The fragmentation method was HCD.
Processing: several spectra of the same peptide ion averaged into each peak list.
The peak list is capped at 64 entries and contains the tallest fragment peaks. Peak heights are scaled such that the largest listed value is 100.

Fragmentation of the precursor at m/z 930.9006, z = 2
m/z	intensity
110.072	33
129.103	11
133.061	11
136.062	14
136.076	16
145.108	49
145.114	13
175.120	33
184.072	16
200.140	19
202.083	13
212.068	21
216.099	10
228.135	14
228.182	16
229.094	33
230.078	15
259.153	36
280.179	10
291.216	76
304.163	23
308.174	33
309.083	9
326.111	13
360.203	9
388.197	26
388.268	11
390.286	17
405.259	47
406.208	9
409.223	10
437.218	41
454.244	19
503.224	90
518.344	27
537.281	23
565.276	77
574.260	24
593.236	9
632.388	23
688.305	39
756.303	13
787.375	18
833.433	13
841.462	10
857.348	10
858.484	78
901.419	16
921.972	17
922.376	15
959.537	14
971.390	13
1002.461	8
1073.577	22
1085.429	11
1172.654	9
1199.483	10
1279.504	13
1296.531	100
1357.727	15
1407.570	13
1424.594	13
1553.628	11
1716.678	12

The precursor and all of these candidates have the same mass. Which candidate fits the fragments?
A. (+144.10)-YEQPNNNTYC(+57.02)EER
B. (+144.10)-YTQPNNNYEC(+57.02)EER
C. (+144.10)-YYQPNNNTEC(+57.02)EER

A, namely (+144.10)-YEQPNNNTYC(+57.02)EER. Number of matched b and y ions: 14 for A, 7 for B and 5 for C.

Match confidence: firm
Fragment ions:
ion	m/z
y1	175.120
y2	304.163
y4	593.236
y5	756.303
y6	857.348
y7	971.390
y8	1085.429
y9	1199.483
y10	1296.531
y11	1424.594
y12	1553.628
b1	308.174
b2	437.218
b3	565.276
y10-NH3	1279.504
y11-NH3	1407.570
a1	280.179
a2	409.223
a3	537.281
immonium Y	136.076
cleaved tag	145.108